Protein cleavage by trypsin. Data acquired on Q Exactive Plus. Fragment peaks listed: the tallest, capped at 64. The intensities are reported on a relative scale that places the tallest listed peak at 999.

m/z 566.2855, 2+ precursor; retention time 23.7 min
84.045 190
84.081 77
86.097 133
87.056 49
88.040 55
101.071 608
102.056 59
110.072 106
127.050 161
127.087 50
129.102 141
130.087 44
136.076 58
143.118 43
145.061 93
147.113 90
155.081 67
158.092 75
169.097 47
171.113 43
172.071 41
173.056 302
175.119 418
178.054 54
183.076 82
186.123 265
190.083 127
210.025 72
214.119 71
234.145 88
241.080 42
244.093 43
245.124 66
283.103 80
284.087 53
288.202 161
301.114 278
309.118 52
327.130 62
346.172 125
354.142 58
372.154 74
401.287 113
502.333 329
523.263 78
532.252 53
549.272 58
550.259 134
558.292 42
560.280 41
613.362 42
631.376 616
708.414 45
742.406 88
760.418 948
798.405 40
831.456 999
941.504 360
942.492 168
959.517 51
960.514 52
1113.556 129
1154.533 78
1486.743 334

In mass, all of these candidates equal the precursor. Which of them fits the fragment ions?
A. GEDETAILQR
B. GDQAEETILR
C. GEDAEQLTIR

Select B (GDQAEETILR).

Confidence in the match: very strong
Matched peaks: 175.12 is y1 | 288.20 is y2 | 401.29 is y3 | 502.33 is y4 | 631.38 is y5 | 760.42 is y6 | 831.46 is y7 | 959.52 is y8 | 173.06 is b2 | 301.11 is b3 | 372.15 is b4 | 158.09 is y1-NH3 | 613.36 is y5-H2O | 742.41 is y6-H2O | 941.50 is y8-H2O | 942.49 is y8-NH3 | 283.10 is b3-H2O | 284.09 is b3-NH3 | 354.14 is b4-H2O | 145.06 is a2 | 244.09 is DQ internal | 84.05 is imm(E-H2O) | 86.10 is imm(L/I) | 88.04 is imm(D) | 101.07 is imm(Q) | 102.06 is imm(E) | 960.51 is y8 isotope